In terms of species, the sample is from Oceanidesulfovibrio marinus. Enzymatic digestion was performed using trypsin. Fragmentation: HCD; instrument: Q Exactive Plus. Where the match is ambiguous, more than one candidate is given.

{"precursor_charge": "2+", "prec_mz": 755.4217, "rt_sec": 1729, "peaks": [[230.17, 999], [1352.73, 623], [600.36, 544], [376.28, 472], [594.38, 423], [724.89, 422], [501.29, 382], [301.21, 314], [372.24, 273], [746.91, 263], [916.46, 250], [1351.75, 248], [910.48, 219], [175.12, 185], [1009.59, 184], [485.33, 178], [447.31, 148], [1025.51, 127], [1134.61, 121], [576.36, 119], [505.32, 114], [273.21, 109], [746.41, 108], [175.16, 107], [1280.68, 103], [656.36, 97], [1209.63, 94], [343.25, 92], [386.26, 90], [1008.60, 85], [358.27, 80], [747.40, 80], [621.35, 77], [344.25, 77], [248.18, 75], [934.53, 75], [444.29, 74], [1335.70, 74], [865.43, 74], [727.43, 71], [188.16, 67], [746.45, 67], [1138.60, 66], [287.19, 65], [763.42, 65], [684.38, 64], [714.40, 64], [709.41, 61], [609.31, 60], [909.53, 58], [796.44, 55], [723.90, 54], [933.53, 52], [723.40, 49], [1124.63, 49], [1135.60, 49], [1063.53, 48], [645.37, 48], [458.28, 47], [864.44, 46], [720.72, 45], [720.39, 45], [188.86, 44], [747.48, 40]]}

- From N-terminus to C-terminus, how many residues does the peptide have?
  It has 10 residues.

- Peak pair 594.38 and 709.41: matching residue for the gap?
  The spacing of 115.03 matches aspartate (D), whose residue mass is 115.03.

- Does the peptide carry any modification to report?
  Yes. Modification(s): a TMT 6/10/11-plex tag on the N-terminus and a TMT 6/10/11-plex tag on K10.

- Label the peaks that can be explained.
  376.28 y1, 447.31 y2, 594.38 y3, 709.41 y4, 796.44 y5, 910.48 y6, 1025.51 y7, 1138.60 y8, 1209.63 y9, 301.21 b1, 372.24 b2, 485.33 b3, 600.36 b4, 714.40 b5, 916.46 b7, 1063.53 b8, 358.27 y1-H2O, 273.21 a1, 344.25 a2, 746.91 precursor-NH3++, 230.17 intact tag

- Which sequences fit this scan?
  1. [TMT6plex]-AAIDNSDFAK[TMT6plex] (confidence 99%)

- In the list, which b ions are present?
  b1, b2, b3, b4, b5, b7 and b8.

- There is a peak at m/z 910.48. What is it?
  The annotation at m/z 910.48 is y6, which stands for the last 6 residues (NSDFAK), charge 1+.

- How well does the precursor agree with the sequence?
  The error is +3.2 ppm, given a calculated m/z of 755.4193.

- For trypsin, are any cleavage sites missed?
  No.